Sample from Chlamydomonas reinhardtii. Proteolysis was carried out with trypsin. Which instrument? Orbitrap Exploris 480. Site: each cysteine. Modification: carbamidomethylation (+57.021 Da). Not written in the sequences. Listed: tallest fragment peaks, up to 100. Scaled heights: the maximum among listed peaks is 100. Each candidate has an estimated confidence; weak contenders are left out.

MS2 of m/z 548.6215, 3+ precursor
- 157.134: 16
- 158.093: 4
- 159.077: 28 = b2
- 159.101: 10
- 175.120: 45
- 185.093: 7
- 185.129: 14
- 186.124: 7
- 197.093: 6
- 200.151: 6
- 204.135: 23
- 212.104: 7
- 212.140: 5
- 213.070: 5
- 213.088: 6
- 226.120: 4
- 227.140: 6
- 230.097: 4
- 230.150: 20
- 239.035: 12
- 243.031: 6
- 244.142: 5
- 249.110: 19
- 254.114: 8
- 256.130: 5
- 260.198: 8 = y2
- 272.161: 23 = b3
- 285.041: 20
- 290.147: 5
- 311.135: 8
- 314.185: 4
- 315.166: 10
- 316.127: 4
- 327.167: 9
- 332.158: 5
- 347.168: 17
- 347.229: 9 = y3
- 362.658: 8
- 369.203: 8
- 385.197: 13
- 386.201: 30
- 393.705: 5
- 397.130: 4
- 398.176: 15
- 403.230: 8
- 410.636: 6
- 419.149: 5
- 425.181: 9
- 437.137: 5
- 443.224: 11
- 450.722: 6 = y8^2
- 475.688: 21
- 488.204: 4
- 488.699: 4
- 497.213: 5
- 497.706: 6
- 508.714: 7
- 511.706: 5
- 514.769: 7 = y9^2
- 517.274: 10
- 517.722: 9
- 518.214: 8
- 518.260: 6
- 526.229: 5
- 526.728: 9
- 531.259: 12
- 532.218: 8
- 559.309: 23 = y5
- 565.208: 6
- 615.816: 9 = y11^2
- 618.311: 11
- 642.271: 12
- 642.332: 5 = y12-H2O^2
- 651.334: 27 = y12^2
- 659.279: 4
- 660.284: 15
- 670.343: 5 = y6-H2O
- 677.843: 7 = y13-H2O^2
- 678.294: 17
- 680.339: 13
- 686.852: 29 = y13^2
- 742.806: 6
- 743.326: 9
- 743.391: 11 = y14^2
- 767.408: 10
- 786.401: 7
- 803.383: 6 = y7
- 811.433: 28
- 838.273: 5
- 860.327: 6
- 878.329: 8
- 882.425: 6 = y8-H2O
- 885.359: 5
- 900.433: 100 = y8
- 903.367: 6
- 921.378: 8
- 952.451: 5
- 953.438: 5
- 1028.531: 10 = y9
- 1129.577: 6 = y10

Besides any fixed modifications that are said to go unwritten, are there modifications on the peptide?
Nope.

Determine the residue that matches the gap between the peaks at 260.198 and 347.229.
Observed 87.031, residue mass 87.032, matched to serine (S).

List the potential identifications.
SALAATTKPDEPDSLK, probability 99%

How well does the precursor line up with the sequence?
The theoretical m/z is 548.6211, which gives an error of +0.8 ppm.

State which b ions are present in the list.
b2 and b3.

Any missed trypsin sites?
The peptide contains none.